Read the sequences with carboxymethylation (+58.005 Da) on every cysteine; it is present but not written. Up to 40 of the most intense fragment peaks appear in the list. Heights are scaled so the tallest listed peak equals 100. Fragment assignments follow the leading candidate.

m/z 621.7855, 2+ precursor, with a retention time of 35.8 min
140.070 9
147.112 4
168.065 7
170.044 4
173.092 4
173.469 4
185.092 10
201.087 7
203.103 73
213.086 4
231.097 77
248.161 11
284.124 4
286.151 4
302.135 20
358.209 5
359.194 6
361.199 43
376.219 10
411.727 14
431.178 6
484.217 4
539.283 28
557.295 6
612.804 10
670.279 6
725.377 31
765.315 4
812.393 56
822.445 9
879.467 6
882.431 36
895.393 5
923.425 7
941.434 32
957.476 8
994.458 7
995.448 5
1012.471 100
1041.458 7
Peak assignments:
m/z 147.112: y1+
m/z 248.161: y2+
m/z 376.219: y3+
m/z 539.283: y4+
m/z 812.393: y6+
m/z 941.434: y7+
m/z 1012.471: y8+
m/z 231.097: b2+
m/z 302.135: b3+
m/z 431.178: b4+
m/z 358.209: y3-H2O+
m/z 359.194: y3-NH3+
m/z 923.425: y7-H2O+
m/z 994.458: y8-H2O+
m/z 995.448: y8-NH3+
m/z 213.086: b2-H2O+
m/z 284.124: b3-H2O+
m/z 203.103: a2+
m/z 173.092: internal EA-CO
m/z 201.087: internal EA
Proposed sequence: TEAESWYQTK - 0.99
Residues the ladder does not order: T1-E2, S5-W6

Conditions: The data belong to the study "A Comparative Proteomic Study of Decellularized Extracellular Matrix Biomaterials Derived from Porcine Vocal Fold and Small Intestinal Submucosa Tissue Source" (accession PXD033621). The sample was obtained from Sus scrofa. Experimental condition: material: vocal fold; treatment: native (not decellularized). The sample was digested using trypsin. Which instrument? Orbitrap Fusion.